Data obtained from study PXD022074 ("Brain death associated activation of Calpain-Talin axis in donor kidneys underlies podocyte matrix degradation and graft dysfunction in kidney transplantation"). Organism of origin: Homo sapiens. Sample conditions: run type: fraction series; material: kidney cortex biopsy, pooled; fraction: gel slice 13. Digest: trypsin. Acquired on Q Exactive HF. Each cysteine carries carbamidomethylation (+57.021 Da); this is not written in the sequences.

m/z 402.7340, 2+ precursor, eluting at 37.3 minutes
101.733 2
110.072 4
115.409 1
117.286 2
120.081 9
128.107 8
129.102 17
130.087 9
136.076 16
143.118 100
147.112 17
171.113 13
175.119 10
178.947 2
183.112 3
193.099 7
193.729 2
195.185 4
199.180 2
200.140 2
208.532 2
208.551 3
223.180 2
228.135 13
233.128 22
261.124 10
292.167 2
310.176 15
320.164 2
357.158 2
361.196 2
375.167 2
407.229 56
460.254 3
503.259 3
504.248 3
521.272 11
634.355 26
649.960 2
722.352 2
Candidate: GILNPYK
Posterior probability: 0.99
Mods: none
Chemical formula: C38H61N9O10
Calculated monoisotopic mass: 803.4541 Da
Matched intensity: 82%
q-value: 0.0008
Measured neutral mass: 803.453 Da
Order not shown by the fragments: G1-I2
Assignments:
101.733 2 unknown
110.072 4 unknown
115.409 1 unknown
117.286 2 unknown
120.081 9 unknown
128.107 8 unknown
129.102 17 y_1-H2O
130.087 9 y_1-NH3
136.076 16 Y immonium
143.118 100 a_2
147.112 17 y_1
171.113 13 b_2
175.119 10 unknown
178.947 2 unknown
183.112 3 unknown
193.099 7 unknown
193.729 2 unknown
195.185 4 unknown
199.180 2 unknown
200.140 2 int LN-CO
208.532 2 unknown
208.551 3 unknown
223.180 2 unknown
228.135 13 int LN
233.128 22 int PY-CO
261.124 10 int PY
292.167 2 y_2-H2O
310.176 15 y_2
320.164 2 unknown
357.158 2 unknown
361.196 2 unknown
375.167 2 int NPY
407.229 56 y_3
460.254 3 unknown
503.259 3 y_4-H2O
504.248 3 y_4-NH3
521.272 11 y_4
634.355 26 y_5
649.960 2 unknown
722.352 2 unknown